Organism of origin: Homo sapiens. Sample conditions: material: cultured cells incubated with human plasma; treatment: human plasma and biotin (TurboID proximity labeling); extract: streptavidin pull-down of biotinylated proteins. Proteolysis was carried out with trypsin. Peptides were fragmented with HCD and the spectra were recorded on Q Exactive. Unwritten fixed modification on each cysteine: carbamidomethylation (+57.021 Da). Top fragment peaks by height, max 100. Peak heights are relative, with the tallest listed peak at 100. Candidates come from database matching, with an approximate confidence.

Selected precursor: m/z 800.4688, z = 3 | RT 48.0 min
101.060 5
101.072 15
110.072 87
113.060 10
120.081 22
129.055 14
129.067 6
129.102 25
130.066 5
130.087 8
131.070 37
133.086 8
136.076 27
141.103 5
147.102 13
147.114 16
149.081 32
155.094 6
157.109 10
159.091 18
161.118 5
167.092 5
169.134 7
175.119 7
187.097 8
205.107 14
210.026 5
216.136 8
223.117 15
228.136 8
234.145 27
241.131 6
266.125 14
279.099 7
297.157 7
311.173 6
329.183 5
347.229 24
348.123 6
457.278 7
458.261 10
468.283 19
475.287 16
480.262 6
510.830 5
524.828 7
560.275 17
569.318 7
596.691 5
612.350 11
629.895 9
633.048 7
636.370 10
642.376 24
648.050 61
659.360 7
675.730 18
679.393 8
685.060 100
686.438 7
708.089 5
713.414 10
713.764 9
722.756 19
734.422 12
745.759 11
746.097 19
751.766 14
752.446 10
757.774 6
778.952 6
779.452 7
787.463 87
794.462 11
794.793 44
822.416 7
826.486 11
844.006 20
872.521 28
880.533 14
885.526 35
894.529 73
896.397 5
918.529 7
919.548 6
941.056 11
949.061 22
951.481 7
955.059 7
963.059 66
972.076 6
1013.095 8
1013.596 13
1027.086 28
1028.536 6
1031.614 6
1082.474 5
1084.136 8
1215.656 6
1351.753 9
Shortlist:
* RQGGLGPIRIPLLSDLTHQISK (confidence 0.99)
PTMs: none
Formula: C106H183N33O30
Share of listed intensity explained: 47%
Bonds covered: 13 of 21
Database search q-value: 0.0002
Protein match: Peroxiredoxin-4 (PRDX4, Q13162)
Location: 165-186
Species: Homo sapiens
Observed mass: 2398.385 Da
Residues the ladder does not order: R1-G6, P7-I8, P11-L12, S14-D15
Fragment ions: imm Q 101.072, imm H 110.072, y1-18 129.102, y1-17 130.087, y1 147.114, y2-18 216.136, internal GGL 228.136, y2 234.145, internal HQ 266.125, internal QIS-18 311.173, internal QIS 329.183, y3 347.229, y4-18 457.278, y4-17 458.261, b9^2+ 468.283, y4 475.287, b10^2+ 524.828, b6 569.318, y5 612.350, b12^2+ 629.895, b13^2+ 686.438, b15-17^2+ 778.952, b8 779.452, b15^2+ 787.463, precursor-18^3+ 794.462, precursor-17^3+ 794.793, y7 826.486, b16^2+ 844.006, b17-18^2+ 885.526, b17^2+ 894.529, b9-17 918.529, b18^2+ 963.059, b19^2+ 1027.086, y9 1028.536, b10-17 1031.614, y12 1351.753